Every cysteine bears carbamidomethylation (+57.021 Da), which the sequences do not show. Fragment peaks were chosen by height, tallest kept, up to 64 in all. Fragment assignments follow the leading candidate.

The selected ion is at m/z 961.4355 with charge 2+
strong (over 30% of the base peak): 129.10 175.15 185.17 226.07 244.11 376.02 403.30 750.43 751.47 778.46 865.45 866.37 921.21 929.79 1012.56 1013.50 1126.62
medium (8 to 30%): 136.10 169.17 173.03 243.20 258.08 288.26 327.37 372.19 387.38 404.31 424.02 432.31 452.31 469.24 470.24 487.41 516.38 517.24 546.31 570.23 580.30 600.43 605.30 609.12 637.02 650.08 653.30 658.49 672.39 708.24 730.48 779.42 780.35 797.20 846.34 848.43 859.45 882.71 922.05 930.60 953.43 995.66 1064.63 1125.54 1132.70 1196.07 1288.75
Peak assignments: 175.15: y1; 403.30: y3; 778.46: y6; 865.45: y7; 1012.56: y8; 1125.54: y9; 1288.75: y10; 243.20: b2; 372.19: b3; 487.41: b4; 848.43: y7-17; 469.24: b4-18; 470.24: b4-17; 1126.62: b9-18; 136.10: imm Y; 404.31: y3 iso1; 866.37: y7 iso1; 1013.50: y8 iso1
Candidate: KNEDM(ox)YLFSPYDVER (99%)
Mods: oxidation on M5; Molecular formula: C85H124N20O29S; Precursor error: +0.0 ppm; Matched intensity: 37%; Cleavages seen: 10 of 14; Species: Mycolicibacterium smegmatis; Order not fixed by the main ion series: K1-N2, P10-D12, V13-E14

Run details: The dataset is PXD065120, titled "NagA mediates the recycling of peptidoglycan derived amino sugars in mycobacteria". The analysed material came from Mycolicibacterium smegmatis. Recorded for this sample: material: whole cells; medium: Middlebrook 7H9; time: mid-exponential phase (OD600 0.8); genotype: wild type. Enzyme: trypsin. The experiment used Orbitrap Fusion as its mass spectrometer. Fragment tolerance: 0.5 m/z.